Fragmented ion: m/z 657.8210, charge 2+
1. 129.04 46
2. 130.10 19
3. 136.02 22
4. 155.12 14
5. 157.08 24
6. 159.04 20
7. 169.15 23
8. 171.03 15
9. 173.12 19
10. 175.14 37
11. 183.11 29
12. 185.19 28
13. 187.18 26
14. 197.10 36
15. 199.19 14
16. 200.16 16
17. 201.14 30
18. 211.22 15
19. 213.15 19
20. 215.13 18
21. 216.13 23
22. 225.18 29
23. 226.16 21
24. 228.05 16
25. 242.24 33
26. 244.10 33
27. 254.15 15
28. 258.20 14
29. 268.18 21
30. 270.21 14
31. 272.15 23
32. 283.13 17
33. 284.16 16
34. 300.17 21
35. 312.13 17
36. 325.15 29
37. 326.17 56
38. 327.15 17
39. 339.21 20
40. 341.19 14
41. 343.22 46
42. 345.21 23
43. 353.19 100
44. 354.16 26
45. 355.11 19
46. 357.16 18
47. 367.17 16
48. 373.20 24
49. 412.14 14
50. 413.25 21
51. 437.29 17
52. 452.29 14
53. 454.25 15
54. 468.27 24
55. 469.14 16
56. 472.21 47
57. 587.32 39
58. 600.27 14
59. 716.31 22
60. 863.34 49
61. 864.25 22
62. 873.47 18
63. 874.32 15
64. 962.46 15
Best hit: [Ammonia-loss]-QIQVFEDEPAR
Conf.: high
Theoretical neutral mass: 1313.6252 Da
Bond coverage: 8 of 10
Taxon: Mus musculus
Peak annotations:
b3	353.19
y3-NH3	326.17
y7	863.34
y4	472.21
y3	343.22
y5	587.32
y1	175.14
a2	197.10
a3	325.15
b2	225.18
b3 M+1	354.16
y1-H2O	157.08
y6	716.31
y7 M+1	864.25
y4-H2O	454.25
y8	962.46
b4	452.29

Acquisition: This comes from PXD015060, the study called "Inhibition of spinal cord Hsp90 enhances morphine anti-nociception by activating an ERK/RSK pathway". Source organism: Mus musculus. Sample conditions: material: spinal cord lysate; extract: SDS-PAGE gel slice, in-gel trypsin digest. Instrument | Orbitrap Fusion Lumos. Low-resolution MS/MS; allow 0.5 m/z on fragment masses.